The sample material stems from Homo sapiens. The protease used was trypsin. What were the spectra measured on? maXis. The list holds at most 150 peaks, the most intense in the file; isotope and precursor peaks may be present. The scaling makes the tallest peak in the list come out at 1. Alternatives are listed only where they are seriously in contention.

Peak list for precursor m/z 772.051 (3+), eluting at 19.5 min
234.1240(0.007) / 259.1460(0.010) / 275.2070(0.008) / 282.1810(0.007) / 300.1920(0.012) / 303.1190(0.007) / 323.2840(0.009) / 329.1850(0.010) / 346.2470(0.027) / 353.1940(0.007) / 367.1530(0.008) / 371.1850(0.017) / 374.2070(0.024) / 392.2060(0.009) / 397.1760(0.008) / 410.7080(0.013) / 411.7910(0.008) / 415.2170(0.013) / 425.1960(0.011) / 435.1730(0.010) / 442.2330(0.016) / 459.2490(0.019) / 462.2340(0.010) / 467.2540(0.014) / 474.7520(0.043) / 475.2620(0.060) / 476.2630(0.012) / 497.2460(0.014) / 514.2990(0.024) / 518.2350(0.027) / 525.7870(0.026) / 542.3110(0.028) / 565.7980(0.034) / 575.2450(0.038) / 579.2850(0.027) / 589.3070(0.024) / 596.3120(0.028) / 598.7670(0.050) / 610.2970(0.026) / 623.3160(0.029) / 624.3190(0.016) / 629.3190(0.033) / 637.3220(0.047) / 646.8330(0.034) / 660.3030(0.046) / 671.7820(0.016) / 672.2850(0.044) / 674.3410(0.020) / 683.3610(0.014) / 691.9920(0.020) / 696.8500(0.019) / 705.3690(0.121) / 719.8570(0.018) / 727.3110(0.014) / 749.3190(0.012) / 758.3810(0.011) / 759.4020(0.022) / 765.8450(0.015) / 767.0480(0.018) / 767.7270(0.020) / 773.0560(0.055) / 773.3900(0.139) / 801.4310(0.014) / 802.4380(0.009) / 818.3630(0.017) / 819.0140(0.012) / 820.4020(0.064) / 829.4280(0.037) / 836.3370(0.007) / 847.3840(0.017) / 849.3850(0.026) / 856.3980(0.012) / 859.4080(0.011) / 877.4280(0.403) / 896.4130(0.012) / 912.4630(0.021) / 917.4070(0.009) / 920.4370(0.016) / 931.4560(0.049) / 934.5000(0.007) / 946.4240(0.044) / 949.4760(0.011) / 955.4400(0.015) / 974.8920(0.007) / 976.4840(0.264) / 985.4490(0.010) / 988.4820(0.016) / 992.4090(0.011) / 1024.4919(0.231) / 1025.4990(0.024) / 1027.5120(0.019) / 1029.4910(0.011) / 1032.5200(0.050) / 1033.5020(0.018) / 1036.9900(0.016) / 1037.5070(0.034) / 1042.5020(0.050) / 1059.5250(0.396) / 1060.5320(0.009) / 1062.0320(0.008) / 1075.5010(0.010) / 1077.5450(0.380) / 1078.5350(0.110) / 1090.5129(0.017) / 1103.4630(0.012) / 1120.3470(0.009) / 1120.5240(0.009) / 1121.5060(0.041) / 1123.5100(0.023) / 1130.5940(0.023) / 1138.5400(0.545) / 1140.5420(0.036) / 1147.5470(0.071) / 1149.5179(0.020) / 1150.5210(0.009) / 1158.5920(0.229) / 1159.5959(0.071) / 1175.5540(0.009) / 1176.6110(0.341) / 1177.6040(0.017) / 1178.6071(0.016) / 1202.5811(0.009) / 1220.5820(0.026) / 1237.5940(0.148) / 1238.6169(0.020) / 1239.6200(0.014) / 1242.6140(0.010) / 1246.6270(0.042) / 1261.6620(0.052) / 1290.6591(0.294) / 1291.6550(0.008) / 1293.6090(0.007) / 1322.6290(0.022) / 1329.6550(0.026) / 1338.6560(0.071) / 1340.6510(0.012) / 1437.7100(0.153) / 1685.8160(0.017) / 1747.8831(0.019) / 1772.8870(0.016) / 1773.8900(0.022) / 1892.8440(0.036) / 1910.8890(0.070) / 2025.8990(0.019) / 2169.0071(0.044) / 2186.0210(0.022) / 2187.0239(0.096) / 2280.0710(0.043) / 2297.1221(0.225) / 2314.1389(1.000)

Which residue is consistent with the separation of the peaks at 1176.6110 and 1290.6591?
A difference of 114.0481 is observed; it matches asparagine (N), residue mass 114.0429.

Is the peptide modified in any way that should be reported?
No, none to report.

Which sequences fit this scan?
KLYHSEAFTVNFGDTEEAKK - firm, 99%

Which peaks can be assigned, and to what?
{"275.2070": "y2", "329.1850": "EAK internal", "346.2470": "y3", "353.1940": "y6++", "371.1850": "b6-NH3++", "410.7080": "y7++", "415.2170": "b7++", "462.2340": "FTVN internal", "542.3110": "b4", "610.2970": "y11-H2O++", "637.3220": "b11-NH3++", "705.3690": "y6", "758.3810": "b6", "801.4310": "a7", "802.4380": "a7 iso1", "820.4020": "y7", "829.4280": "b7", "847.3840": "b15-NH3++", "859.4080": "y8-H2O", "877.4280": "y8", "920.4370": "b16++", "955.4400": "y17++", "976.4840": "b8", "1024.4919": "y9", "1025.4990": "y9 iso1", "1036.9900": "y18++", "1059.5250": "b9-H2O", "1060.5320": "b9-H2O iso1", "1075.5010": "b19-H2O++", "1077.5450": "b9", "1120.5240": "y10-H2O", "1121.5060": "y10-NH3", "1138.5400": "y10", "1158.5920": "b10-H2O", "1159.5959": "b10-H2O iso1", "1176.6110": "b10", "1177.6040": "b10 iso1", "1178.6071": "b10 iso2", "1220.5820": "y11-NH3", "1237.5940": "y11", "1290.6591": "b11", "1291.6550": "b11 iso1", "1338.6560": "y12", "1437.7100": "b12", "1685.8160": "y15", "1892.8440": "y17-NH3", "2169.0071": "y19-NH3", "2186.0210": "y19", "2314.1389": "precursor"}

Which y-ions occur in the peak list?
y2, y3, y6, y7, y8, y9, y10, y11, y12, y15, y17, y18 and y19.

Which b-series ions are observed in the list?
b4, b6, b7, b8, b9, b10, b11, b12 and b16.

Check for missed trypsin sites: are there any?
2, C-terminal to K1 and K19.